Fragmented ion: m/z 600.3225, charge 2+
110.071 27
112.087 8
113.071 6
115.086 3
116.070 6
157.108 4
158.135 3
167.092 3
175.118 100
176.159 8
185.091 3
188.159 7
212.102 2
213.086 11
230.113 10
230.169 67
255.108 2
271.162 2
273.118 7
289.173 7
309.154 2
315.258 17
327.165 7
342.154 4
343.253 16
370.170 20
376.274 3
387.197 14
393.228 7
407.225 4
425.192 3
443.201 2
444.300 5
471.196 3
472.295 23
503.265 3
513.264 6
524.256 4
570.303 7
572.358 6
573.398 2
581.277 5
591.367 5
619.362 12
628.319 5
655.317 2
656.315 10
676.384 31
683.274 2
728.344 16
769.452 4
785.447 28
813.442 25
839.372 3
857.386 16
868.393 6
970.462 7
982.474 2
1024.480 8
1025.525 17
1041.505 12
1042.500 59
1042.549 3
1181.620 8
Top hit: (tmt)-IEFGHPDR (prob. 0.99)
Mods: a TMT 6/10/11-plex tag on the N-terminus
Explained intensity: 69%
Backbone bonds with an ion: 6 of 7
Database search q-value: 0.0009
Neutral mass: 1198.630 Da
Annotated peaks: 175.118 = y1, 387.197 = y3, 524.256 = y4, 581.277 = y5, 728.344 = y6, 857.386 = y7, 343.253 = b1, 472.295 = b2, 619.362 = b3, 676.384 = b4, 813.442 = b5, 407.225 = b5(2+), 1025.525 = b7, 513.264 = b7(2+), 157.108 = y1-H2O, 273.118 = y2-NH3, 370.170 = y3-NH3, 839.372 = y7-H2O, 315.258 = a1, 444.300 = a2, 591.367 = a3, 785.447 = a5, 185.091 = int PD-CO, 213.086 = int PD, 342.154 = int FGH, 471.196 = int EFGH, 110.071 = H immonium, 112.087 = R-NH3 immonium, 230.169 = whole tag

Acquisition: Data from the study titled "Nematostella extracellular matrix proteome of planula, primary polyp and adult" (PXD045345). The biological material was derived from Nematostella vectensis. The sample: material: decellularized mesoglea (extracellular matrix). The digest was prepared with trypsin. The instrument used was Q Exactive.